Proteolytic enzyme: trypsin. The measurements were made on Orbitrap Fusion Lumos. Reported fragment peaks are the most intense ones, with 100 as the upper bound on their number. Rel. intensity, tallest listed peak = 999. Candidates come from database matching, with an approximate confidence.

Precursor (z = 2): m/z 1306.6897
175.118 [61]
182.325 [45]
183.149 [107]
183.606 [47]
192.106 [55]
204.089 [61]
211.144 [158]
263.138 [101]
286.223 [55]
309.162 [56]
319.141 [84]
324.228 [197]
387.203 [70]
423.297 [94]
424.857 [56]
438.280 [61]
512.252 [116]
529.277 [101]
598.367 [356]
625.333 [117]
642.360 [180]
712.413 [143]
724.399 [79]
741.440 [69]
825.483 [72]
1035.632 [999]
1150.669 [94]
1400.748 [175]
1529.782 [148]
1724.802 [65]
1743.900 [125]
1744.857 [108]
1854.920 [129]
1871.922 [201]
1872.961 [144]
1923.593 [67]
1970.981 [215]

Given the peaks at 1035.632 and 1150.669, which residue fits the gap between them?
Gap 115.037: aspartate (D), residue mass 115.027.

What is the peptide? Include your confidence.
FGNPLLVQDVESYDPILNPVLNR
Estimated confidence: 0.99
Alternatives: nothing close

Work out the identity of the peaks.
- 175.118: y1
- 183.149: PL-CO internal
- 211.144: PL internal
- 319.141: b3
- 324.228: PLL internal
- 423.297: PLLV internal
- 512.252: b5-NH3
- 529.277: b5
- 598.367: y5
- 625.333: b6-NH3
- 642.360: b6
- 712.413: y6
- 724.399: b7-NH3
- 741.440: b7
- 825.483: y7
- 1035.632: y9
- 1150.669: y10
- 1400.748: y12
- 1529.782: y13
- 1743.900: y15
- 1854.920: y16-NH3
- 1871.922: y16
- 1970.981: y17

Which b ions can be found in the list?
b3, b5, b6 and b7.

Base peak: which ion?
m/z 1035.632 is due to y9, that is, the last 9 residues (PILNPVLNR), charge 1+.

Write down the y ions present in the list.
y1, y5, y6, y7, y9, y10, y12, y13, y15, y16 and y17.